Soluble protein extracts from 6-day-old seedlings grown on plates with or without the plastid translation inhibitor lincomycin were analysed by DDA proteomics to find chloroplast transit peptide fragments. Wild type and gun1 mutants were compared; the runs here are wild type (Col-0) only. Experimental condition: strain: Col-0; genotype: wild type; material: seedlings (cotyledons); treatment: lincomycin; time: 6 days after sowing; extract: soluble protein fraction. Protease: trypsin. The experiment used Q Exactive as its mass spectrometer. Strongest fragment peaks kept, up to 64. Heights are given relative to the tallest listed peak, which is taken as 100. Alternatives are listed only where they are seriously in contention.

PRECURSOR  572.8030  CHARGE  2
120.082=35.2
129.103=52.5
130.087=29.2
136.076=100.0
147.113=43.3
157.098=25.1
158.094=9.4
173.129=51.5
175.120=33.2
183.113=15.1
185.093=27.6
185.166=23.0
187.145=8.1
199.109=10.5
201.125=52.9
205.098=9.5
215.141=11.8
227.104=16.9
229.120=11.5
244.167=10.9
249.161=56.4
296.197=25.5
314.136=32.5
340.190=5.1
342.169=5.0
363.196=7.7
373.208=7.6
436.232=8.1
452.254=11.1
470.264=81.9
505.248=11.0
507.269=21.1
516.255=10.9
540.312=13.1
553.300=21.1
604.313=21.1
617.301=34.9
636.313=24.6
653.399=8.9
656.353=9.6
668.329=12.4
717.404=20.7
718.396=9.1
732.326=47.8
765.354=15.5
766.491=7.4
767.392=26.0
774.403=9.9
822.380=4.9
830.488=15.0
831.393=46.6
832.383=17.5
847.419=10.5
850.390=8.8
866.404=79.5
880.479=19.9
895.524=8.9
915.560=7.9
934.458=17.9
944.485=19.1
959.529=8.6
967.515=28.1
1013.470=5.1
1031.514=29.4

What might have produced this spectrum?
ISLVDM(ox)PPEK
P(correct): 99%

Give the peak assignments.
y4 (470.26), b2 (201.13), y1-H2O (129.10), a2 (173.13), y6 (732.33), y7 (831.39), y1 (147.11), y5 (617.30), y9 (1031.51), y1-NH3 (130.09), y9-CH4SO (967.52), y7-CH4SO (767.39), b3-H2O (296.20), y5-CH4SO (553.30), y8-CH4SO (880.48), y8 (944.49), b2-H2O (183.11), y6-CH4SO (668.33), y4-H2O (452.25), y9²⁺ (516.26), y3 (373.21)

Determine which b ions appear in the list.
b2.

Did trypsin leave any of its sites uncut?
Missed cleavages: none.

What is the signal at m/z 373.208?
The peak at m/z 373.208 is assigned to y3, which represents the last 3 residues (PEK), charge 1+.

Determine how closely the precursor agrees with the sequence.
Computed m/z 572.7996, giving +6.0 ppm error.